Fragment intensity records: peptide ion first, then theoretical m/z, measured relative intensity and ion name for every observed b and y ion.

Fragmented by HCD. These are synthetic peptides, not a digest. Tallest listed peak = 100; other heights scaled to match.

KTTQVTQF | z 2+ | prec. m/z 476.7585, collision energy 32
787.431:22 <b7+>
659.372:29 <b6+>
558.325:59 <b5+>
459.256:47 <b4+>
395.193:9 <y3+>
331.198:7 <b3+>
330.190:16 <b6++>
294.145:15 <y2+>
279.666:2 <b5++>
230.150:6 <b2+>
166.086:100 <y1+>

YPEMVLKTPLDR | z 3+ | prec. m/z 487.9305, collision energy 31
1072.618:6 <y9+>
962.502:2 <b8+>
941.578:8 <y8+>
842.509:26 <y7+>
733.359:7 <b6+>
729.425:28 <y6+>
649.860:93 <y11++>
644.336:1 <b11++>
620.275:8 <b5+>
601.330:73 <y5+>
536.813:18 <y9++>
521.206:4 <b4+>
500.283:100 <y4+>
481.754:3 <b8++>
471.293:4 <y8++>
421.758:9 <y7++>
403.230:10 <y3+>
390.166:5 <b3+>
365.216:4 <y6++>
301.169:14 <y5++>
290.146:4 <y2+>
261.123:8 <b2+>
250.645:41 <y4++>
175.119:20 <y1+>

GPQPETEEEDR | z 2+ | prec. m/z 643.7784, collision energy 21
1132.475:4 <y9+>
1112.438:2 <b10+>
1004.417:100 <y8+>
997.411:2 <b9+>
907.364:2 <y7+>
778.321:5 <y6+>
677.274:3 <y5+>
615.268:4 <y10++>
610.283:2 <b6+>
566.741:12 <y9++>
548.231:3 <y4+>
509.235:2 <b5+>
502.712:5 <y8++>
419.188:2 <y3+>
380.193:1 <b4+>
290.146:4 <y2+>
283.140:32 <b3+>
175.119:2 <y1+>
155.081:4 <b2+>

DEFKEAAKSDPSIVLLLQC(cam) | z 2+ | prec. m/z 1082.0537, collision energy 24
1857.000:16 <b17+>
1743.916:32 <b16+>
1630.832:24 <b15+>
1517.748:30 <b14+>
1418.680:22 <b13+>
1121.511:64 <b10+>
1042.597:44 <y9+>
1024.540:9 <y18++>
993.033:100 <b18++>
960.019:11 <y17++>
929.004:59 <b17++>
919.452:15 <b8+>
872.462:92 <b16++>
815.920:51 <b15++>
791.357:19 <b7+>
759.378:15 <b14++>
745.428:13 <y6+>
720.320:10 <b6+>
646.359:23 <y5+>
533.275:21 <y4+>
420.191:34 <y3+>
392.145:9 <b3+>
307.107:45 <y2+>
179.048:19 <y1+>

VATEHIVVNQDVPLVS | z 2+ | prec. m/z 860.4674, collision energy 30
1515.817:2 <b14+>
1305.680:84 <b12+>
1206.611:61 <b11+>
1091.584:10 <b10+>
963.526:15 <b9+>
849.483:49 <b8+>
758.412:1 <b14++>
750.414:52 <b7+>
701.870:6 <b13++>
653.344:14 <b12++>
651.346:48 <b6+>
603.809:56 <b11++>
546.296:7 <b10++>
538.262:20 <b5+>
514.324:2 <y5+>
482.267:2 <b9++>
415.255:100 <y4+>
318.202:4 <y3+>
205.118:17 <y2+>
171.113:3 <b2+>

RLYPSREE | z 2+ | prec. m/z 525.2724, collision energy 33
893.436:92 <y7+>
780.352:99 <y6+>
617.289:67 <y5+>
451.746:69 <b7++>
433.256:100 <b3+>
390.680:13 <y6++>
387.224:74 <b6++>
277.103:5 <y2+>
270.192:22 <b2+>
148.060:27 <y1+>

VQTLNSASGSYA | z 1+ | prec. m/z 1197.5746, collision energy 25
1108.527:65 <b11+>
1098.506:7 <y11+>
970.448:63 <y10+>
945.464:81 <b10+>
869.400:43 <y9+>
858.432:38 <b9+>
801.410:59 <b8+>
756.316:100 <y8+>
714.378:99 <b7+>
643.341:85 <b6+>
642.273:62 <y7+>
556.309:70 <b5+>
555.241:32 <y6+>
484.204:29 <y5+>
442.266:26 <b4+>
397.172:6 <y4+>
340.150:6 <y3+>
329.182:88 <b3+>
253.118:9 <y2+>
228.134:46 <b2+>

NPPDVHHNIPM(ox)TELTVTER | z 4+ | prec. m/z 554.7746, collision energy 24
1024.496:14 <b9+>
948.500:4 <y8+>
856.907:8 <b15++>
847.452:7 <y7+>
806.383:22 <b14++>
797.369:6 <b7+>
749.841:63 <b13++>
718.409:85 <y6+>
701.349:6 <y18+++>
685.320:21 <b12++>
668.998:8 <y17+++>
660.310:4 <b6+>
634.796:27 <b11++>
605.325:100 <y5+>
596.798:8 <y10++>
571.607:5 <b15+++>
523.251:3 <b5+>
512.752:20 <b9++>
504.278:59 <y4+>
474.753:2 <y8++>
457.215:6 <b12+++>
456.210:7 <b8++>
423.533:12 <b11+++>
405.209:59 <y3+>
359.708:11 <y6++>
304.162:4 <y2+>
303.166:14 <y5++>
252.642:4 <y4++>
212.103:14 <b2+>
175.119:6 <y1+>

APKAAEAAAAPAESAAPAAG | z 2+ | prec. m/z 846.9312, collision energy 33
1378.696:18 <b16+>
1307.659:8 <b15+>
1236.622:4 <b14+>
1149.590:3 <b13+>
1020.547:4 <b12+>
949.510:3 <b11+>
852.457:54 <b10+>
841.405:3 <y10+>
781.420:33 <b9+>
738.378:2 <b17++>
710.383:27 <b8+>
689.852:2 <b16++>
654.333:4 <b15++>
639.346:21 <b7+>
618.815:6 <b14++>
575.299:3 <b13++>
568.309:14 <b6+>
510.777:2 <b12++>
475.259:3 <b11++>
457.241:1 <y6+>
439.266:11 <b5+>
426.732:2 <b10++>
386.203:14 <y5+>
368.229:10 <b4+>
315.166:100 <y4+>
297.192:4 <b3+>
218.114:10 <y3+>
169.097:88 <b2+>
147.076:4 <y2+>

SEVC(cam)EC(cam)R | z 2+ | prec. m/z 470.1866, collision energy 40
852.334:2 <y6+>
723.291:60 <y5+>
624.223:100 <y4+>
464.192:24 <y3+>
335.150:65 <y2+>
316.150:2 <b3+>
312.615:1 <y4++>
217.082:73 <b2+>
175.119:76 <y1+>

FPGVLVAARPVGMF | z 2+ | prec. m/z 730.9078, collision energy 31
1216.687:33 <y12+>
1159.666:11 <y11+>
1060.597:81 <y10+>
947.513:90 <y9+>
848.445:100 <y8+>
777.408:40 <y7+>
706.370:54 <y6+>
684.408:7 <b7+>
657.374:15 <y13++>
613.371:13 <b6+>
514.302:23 <b5+>
401.218:31 <b4+>
302.150:35 <b3+>
245.128:14 <b2+>

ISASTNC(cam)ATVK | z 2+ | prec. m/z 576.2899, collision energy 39
1038.488:97 <y10+>
951.456:73 <y9+>
880.419:92 <y8+>
805.351:3 <b8+>
793.387:60 <y7+>
734.314:3 <b7+>
692.340:79 <y6+>
578.297:81 <y5+>
418.266:67 <y4+>
397.197:3 <y7++>
359.193:3 <b4+>
347.229:75 <y3+>
346.673:3 <y6++>
272.160:6 <b3+>
246.181:33 <y2+>
201.123:100 <b2+>
147.113:56 <y1+>